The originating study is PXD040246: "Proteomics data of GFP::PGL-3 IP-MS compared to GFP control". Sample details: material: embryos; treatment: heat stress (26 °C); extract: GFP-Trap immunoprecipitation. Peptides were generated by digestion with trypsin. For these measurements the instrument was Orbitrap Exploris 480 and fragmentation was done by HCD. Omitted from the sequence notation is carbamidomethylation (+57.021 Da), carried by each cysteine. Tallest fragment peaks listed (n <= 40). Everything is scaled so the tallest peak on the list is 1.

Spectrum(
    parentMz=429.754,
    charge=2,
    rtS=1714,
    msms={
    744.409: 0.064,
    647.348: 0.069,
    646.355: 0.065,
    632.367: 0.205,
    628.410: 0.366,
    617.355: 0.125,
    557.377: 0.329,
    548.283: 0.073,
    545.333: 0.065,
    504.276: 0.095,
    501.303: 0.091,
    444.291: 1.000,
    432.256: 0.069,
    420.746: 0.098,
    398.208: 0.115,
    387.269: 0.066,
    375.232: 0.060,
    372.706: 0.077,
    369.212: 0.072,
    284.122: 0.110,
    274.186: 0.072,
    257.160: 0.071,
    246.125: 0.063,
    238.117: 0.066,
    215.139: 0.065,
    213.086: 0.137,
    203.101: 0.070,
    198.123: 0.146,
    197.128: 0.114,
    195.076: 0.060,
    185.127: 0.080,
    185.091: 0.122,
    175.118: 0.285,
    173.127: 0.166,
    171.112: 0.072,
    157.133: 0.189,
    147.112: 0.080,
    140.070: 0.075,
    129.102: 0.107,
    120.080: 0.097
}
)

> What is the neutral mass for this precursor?
Take the m/z, subtract 1.00728, multiply what remains by 2, and you get 857.493 Da.

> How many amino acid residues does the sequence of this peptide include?
The peptide is 8 residues long.

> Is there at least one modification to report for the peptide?
Nope.

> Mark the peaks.
- y1 +R, 175.118
- y2 +V, 274.186
- y3 +L, 387.269
- y4 +G, 444.291
- y5 +I, 557.377
- y6 +A, 628.410
- y2-17, 257.160
- b2-18, 213.086
- b3-18, 284.122
- a2, 203.101
- p-18(2+), 420.746
- internal-AI-28, 157.133
- internal-IG, 171.112
- internal-AI, 185.127

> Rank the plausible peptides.
1. ETAIGLVR 90%